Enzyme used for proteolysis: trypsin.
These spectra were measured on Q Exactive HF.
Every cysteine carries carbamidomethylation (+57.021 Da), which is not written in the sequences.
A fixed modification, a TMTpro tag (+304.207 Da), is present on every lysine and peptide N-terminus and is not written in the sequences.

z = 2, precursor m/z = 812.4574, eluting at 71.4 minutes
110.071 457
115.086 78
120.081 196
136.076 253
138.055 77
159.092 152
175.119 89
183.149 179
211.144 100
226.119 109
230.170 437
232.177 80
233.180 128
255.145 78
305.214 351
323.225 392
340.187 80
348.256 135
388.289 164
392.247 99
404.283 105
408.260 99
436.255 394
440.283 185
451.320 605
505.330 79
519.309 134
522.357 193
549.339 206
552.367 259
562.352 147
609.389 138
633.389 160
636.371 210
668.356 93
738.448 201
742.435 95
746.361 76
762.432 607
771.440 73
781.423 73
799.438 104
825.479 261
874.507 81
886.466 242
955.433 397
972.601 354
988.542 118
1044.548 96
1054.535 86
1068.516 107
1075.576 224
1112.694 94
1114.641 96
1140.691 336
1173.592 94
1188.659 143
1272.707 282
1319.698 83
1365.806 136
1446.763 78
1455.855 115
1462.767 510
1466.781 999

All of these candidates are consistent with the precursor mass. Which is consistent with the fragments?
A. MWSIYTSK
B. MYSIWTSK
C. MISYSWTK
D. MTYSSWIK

Choice C, MISYSWTK. The b and y ion matches total 4 for A, 6 for B, 13 for C and 4 for D.

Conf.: very strong, 99%
Fragment ions: {"451.320": "y1", "436.255": "b1", "305.214": "whole tag", "825.479": "y4", "552.367": "y2", "136.076": "Y immonium", "886.466": "b5", "1075.576": "y6", "636.371": "b3", "549.339": "b2", "738.448": "y3", "159.092": "W immonium", "1188.659": "y7", "988.542": "y5", "799.438": "b4", "408.260": "a1", "1173.592": "b7", "1054.535": "b6-H2O", "781.423": "b4-H2O", "771.440": "a4"}